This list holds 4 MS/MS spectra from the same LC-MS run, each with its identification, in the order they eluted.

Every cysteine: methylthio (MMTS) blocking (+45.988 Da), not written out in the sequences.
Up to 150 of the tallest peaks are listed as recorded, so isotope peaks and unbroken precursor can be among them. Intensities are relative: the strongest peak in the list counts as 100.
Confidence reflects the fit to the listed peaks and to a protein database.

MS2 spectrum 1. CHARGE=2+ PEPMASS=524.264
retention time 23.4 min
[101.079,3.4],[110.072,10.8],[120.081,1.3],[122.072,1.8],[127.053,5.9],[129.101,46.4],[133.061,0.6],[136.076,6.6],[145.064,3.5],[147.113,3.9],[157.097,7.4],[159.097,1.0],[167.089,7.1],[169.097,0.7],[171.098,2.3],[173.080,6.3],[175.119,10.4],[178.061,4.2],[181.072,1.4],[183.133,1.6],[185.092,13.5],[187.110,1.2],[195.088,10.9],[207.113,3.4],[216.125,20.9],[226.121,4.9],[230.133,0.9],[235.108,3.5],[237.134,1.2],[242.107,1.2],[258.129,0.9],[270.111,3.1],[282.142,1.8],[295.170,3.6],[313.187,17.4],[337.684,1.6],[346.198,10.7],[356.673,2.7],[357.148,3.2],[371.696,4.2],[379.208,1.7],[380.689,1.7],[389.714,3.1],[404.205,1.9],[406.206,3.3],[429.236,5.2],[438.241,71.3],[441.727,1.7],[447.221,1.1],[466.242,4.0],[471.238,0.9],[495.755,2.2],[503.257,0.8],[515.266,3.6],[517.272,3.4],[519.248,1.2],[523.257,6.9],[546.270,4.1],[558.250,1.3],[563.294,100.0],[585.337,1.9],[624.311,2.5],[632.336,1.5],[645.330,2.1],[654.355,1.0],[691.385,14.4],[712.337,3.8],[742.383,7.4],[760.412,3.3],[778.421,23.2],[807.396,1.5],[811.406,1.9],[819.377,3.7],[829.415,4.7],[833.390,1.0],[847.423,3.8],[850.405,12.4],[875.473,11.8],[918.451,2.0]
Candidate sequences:
1. GDPSKPSGFR 99%
Ions assigned:
175.119 → y1
379.208 → y3
466.242 → y4
563.294 → y5
691.385 → y6
346.198 → y6++
778.421 → y7
389.714 → y7++
875.473 → y8
438.241 → y8++
495.755 → y9++
270.111 → b3
546.270 → y5-NH3
337.684 → y6-NH3++
760.412 → y7-H2O
429.236 → y8-H2O++
157.097 → int. PS-CO
185.092 → int. PS
313.187 → int. PSK
120.081 → immonium F

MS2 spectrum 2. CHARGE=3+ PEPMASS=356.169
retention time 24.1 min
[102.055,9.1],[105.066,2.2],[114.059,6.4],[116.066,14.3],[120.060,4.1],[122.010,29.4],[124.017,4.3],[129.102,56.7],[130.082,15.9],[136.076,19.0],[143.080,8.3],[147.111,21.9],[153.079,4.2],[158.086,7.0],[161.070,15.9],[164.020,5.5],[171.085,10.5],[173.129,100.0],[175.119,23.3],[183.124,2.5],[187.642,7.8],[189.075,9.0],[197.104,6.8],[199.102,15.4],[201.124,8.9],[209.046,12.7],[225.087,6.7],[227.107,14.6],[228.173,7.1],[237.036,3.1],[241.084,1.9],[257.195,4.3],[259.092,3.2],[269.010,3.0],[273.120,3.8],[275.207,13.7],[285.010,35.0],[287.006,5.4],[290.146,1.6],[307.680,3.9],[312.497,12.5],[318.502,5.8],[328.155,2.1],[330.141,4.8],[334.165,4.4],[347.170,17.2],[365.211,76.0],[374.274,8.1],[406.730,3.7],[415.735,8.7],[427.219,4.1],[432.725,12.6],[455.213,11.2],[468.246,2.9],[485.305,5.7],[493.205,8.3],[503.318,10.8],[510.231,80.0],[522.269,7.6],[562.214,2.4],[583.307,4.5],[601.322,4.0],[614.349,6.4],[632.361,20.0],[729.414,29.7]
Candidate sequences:
1. CSTPEEVKK 99%
Ions assigned:
147.111 → y1
275.207 → y2
374.274 → y3
187.642 → y3++
503.318 → y4
632.361 → y5
729.414 → y6
365.211 → y6++
415.735 → y7++
237.036 → b2
129.102 → y1-H2O
257.195 → y2-H2O
485.305 → y4-H2O
614.349 → y5-H2O
307.680 → y5-H2O++
406.730 → y7-H2O++
122.010 → a1
455.213 → int. PEEV
583.307 → int. PEEVK
102.055 → immonium E

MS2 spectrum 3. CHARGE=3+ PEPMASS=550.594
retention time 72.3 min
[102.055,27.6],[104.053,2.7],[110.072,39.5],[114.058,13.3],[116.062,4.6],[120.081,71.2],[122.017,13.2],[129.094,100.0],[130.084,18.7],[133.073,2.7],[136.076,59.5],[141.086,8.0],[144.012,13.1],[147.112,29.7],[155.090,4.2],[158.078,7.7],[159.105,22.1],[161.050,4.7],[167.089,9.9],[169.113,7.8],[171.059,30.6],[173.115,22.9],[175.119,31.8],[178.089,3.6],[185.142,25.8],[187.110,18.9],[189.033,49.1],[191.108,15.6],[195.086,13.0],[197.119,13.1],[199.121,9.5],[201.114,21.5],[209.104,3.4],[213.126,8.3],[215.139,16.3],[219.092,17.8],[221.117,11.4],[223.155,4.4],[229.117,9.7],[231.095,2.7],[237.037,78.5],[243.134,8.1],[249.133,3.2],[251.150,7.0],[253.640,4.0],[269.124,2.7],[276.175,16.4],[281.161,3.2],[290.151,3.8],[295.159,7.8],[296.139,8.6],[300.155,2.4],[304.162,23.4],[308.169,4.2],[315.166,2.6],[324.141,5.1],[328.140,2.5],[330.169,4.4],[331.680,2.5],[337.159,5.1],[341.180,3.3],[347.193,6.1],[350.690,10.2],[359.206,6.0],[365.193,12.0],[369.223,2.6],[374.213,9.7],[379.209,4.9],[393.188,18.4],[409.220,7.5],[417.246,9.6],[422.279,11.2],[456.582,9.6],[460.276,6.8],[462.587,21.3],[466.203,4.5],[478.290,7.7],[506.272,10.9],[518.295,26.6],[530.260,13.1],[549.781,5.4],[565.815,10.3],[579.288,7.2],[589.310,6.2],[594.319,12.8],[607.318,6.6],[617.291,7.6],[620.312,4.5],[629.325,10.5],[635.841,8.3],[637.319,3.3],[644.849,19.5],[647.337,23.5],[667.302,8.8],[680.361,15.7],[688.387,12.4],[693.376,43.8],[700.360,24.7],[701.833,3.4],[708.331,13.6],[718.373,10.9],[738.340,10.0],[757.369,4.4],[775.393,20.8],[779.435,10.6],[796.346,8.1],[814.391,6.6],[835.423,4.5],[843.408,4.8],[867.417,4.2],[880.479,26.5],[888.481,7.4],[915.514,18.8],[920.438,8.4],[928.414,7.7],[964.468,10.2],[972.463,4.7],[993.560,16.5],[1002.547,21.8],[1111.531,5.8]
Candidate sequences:
1. DCPTGHLTVEEFKK 99%
Ions assigned:
147.112 → y1
422.279 → y3
680.361 → y5
779.435 → y6
880.479 → y7
993.560 → y8
565.815 → y9++
594.319 → y10++
644.849 → y11++
693.376 → y12++
462.587 → y12+++
331.680 → y5-H2O++
635.841 → y11-H2O++
237.037 → a2
330.169 → int. TVE
393.188 → int. PTGH
409.220 → int. TGHL
506.272 → int. PTGHL
607.318 → int. PTGHLT
102.055 → immonium E
110.072 → immonium H
120.081 → immonium F
Apparently also in the isolation window: IAGHAEEYGAETLER [z=3] - y1 175.119, y2 304.162, b4 379.209, y3 417.246, y4 518.295, b6 579.288, y5 647.337, b7 708.331, y6 718.373, y7 775.393, b9 928.414

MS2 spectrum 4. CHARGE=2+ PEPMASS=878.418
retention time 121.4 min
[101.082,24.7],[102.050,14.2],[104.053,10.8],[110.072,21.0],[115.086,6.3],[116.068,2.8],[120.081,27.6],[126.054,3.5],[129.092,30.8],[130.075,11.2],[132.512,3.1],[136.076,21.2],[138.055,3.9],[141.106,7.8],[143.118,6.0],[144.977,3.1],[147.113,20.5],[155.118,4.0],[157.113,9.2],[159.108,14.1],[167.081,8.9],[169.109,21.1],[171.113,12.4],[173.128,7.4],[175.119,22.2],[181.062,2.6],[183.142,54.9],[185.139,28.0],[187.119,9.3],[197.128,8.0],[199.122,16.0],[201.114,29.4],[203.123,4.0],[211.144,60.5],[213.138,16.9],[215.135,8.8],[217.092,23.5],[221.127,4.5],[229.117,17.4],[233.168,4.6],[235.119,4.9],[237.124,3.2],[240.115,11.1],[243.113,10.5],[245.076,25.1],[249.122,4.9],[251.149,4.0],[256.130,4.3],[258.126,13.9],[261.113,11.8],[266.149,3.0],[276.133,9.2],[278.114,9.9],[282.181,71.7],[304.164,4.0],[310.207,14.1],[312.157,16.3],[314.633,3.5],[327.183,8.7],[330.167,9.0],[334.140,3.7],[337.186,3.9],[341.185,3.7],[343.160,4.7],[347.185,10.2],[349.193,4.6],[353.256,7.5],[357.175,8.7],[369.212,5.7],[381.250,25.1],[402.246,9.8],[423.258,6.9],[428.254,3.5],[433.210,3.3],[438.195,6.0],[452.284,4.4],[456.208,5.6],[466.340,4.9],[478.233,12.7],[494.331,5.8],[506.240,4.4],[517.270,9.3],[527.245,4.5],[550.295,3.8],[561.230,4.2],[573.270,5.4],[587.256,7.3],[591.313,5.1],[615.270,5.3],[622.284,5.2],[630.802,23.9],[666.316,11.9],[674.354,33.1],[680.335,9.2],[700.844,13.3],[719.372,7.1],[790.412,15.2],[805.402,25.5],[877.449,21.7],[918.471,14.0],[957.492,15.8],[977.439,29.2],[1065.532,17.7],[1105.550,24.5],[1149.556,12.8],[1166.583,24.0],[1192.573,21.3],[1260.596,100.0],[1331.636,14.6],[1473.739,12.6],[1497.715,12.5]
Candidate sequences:
1. LSEMETFQAQLMAEK 99%
Ions assigned:
147.113 → y1
478.233 → y4
591.313 → y5
719.372 → y6
790.412 → y7
918.471 → y8
1065.532 → y9
1166.583 → y10
330.167 → b3
1149.556 → y10-NH3
312.157 → b3-H2O
1260.596 → b11-H2O
173.128 → a2
104.053 → immonium M
120.081 → immonium F
Apparently also in the isolation window: VALPALSPTMQMGTIAR [z=2] - b2 171.113, y1 175.119, b4 381.250, b5 452.284, y10 1105.550, y11 1192.573

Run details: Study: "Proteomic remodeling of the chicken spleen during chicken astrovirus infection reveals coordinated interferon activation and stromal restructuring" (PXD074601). Sample: Gallus gallus. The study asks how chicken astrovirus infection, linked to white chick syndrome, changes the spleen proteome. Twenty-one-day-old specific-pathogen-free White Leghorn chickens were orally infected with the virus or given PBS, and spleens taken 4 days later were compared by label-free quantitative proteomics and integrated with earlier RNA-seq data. The sample: strain: specific-pathogen-free White Leghorn; material: spleen; time: 4 days post-infection. Enzymatic digestion was performed using trypsin. The spectra were recorded on Q Exactive.